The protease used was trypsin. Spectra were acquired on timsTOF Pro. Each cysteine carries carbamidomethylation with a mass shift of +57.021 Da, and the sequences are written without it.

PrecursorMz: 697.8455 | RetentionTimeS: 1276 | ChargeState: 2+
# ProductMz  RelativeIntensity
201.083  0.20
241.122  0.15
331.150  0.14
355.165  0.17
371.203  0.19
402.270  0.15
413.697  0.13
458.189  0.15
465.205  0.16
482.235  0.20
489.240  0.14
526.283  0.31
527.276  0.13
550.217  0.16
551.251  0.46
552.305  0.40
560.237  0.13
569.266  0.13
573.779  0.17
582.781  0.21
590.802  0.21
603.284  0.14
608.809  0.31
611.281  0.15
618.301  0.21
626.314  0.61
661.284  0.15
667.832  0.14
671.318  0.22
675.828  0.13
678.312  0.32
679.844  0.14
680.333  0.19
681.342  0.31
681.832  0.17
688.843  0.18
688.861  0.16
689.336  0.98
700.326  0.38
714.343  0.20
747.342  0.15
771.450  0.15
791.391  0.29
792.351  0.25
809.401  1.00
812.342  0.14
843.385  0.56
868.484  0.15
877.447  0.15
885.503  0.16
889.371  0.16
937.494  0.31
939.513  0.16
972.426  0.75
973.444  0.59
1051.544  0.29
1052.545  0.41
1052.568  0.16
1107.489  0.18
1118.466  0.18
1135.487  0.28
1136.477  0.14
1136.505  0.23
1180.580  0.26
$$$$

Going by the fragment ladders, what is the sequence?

A precursor at m/z 697.8455 with charge 2+ means a neutral mass of 1393.676 Da.

y ladder as read from the C-terminus, with water plus a proton (19.018) as the base:
y(n) 552.305: +533.287 = an open gap
y(n) 681.342: +129.037 = E
y(n) 809.401: +128.059 = Q
y(n) 937.494: +128.093 = K
y(n) 1051.544: +114.050 = N
y(n) 1180.580: +129.036 = E
What is left from the last y ion to MH+: 214.10 = maybe D + V; order not shown

b ladder, read from the N-terminal end, beginning with a proton (1.007):
b(n) 458.189: +457.182 = an open gap
b(n) 714.343: +256.154 = maybe K + Q; order not shown
b(n) 843.385: +129.042 = E
b(n) 972.426: +129.041 = E
b(n) 1135.487: +163.061 = Y
Step from the final b ion to the whole peptide (MH+ - H2O): 241.19 = maybe K + L/I; order not shown

These singly charged ions give only part of the sequence: {214.10}ENKQEEY{241.19}.

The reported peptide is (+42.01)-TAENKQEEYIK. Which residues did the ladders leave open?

The gap of 214.10 is (+42.01)-TA, calculated 214.095.
The gap of 241.19 is IK, calculated 241.179.
The whole peptide comes to 1393.673 Da, against 1393.676 measured.

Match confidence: 0.99
Assigned peaks:
552.305 → y4
681.342 → y5
809.401 → y6
937.494 → y7
1051.544 → y8
526.283 → y8 2+
1180.580 → y9
590.802 → y9 2+
626.314 → y10 2+
458.189 → b4
714.343 → b6
843.385 → b7
972.426 → b8
1135.487 → b9
791.391 → y6-H2O
569.266 → b5-NH3
1118.466 → b9-NH3
1107.489 → a9
688.843 → parent-H2O 2+
689.336 → parent-NH3 2+
371.203 → int(NKQ)
550.217 → int(QEEY)